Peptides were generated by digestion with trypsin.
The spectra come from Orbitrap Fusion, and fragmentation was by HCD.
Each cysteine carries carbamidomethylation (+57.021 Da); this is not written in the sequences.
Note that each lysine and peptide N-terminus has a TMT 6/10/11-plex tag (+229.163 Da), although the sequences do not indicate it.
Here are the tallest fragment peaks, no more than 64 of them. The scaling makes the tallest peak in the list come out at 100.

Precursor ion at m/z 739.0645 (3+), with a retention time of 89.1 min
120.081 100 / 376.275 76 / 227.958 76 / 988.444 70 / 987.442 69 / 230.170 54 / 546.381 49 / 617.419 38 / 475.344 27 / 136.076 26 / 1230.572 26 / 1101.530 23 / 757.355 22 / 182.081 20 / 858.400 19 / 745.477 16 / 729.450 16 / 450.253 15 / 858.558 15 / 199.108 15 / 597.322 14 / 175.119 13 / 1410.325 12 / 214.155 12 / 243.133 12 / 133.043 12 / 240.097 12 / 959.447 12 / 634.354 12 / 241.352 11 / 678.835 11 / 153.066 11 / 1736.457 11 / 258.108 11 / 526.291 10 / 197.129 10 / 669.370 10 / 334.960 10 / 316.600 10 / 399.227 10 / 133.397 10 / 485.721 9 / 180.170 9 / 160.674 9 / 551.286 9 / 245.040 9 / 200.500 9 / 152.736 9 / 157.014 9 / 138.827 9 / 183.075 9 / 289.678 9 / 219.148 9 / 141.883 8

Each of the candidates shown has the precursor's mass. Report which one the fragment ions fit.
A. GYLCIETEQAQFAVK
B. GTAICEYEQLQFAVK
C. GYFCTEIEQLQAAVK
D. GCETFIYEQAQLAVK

GYFCTEIEQLQAAVK, choice C. For the b and y ions, the match counts are 4 for A, 3 for B, 11 for C and 4 for D.

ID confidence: 0.99
Peak annotations:
  120.081 imm. F
  133.043 imm. C(cam)
  136.076 imm. Y
  230.170 intact tag
  240.097 int EQ-H2O
  243.133 int EI
  258.108 int EQ
  376.275 y1
  450.253 b2
  475.344 y2
  546.381 y3
  597.322 b3
  617.419 y4
  745.477 y5
  757.355 b4
  858.400 b5
  858.558 y6
  959.447 a6
  987.442 b6
  988.444 b6+i